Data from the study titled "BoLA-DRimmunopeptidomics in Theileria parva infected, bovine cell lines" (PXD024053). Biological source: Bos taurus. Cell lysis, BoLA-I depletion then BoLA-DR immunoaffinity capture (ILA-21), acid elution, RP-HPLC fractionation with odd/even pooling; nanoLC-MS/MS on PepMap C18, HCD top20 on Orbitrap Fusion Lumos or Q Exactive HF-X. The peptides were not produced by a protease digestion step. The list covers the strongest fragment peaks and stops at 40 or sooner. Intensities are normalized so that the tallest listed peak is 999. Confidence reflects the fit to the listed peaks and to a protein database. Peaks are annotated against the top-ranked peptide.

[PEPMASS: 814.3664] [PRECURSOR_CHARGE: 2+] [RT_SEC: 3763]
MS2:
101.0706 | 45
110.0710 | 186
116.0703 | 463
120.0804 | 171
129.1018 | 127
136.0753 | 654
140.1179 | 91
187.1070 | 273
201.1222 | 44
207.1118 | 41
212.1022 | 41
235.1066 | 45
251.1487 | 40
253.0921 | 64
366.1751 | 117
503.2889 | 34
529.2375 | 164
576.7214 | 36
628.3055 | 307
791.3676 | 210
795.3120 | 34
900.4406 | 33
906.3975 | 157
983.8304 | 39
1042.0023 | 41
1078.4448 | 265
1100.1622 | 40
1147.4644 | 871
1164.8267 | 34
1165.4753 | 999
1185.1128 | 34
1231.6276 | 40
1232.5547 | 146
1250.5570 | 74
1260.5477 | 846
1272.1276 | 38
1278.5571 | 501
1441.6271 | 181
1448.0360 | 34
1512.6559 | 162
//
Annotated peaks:
ion	m/z
y1 +P	116.0703
y2 +A	187.1070
b2 +DH	253.0921
b3 +L	366.1751
b4 +Y	529.2375
b5 +V	628.3055
b6 +Y	791.3676
b7 +D	906.3975
b9 +GD	1078.4448
b10 +S	1165.4753
b11 +I	1278.5571
b12 +Y	1441.6271
b13 +A	1512.6559
b10-H2O	1147.4644
b11-H2O	1260.5477
a11	1250.5570
int(SI)	201.1222
int(YA-CO)	207.1118
int(YA)	235.1066
int(HL)	251.1487
imm(H)	110.0710
imm(Y)	136.0753
Proposed peptide: DHLYVYDGDSIYAP - near certain, 99%
Formula: C75H102N16O25
Explained intensity: 86%
Protein's organism: Bos taurus
Measured neutral mass: 1626.718 Da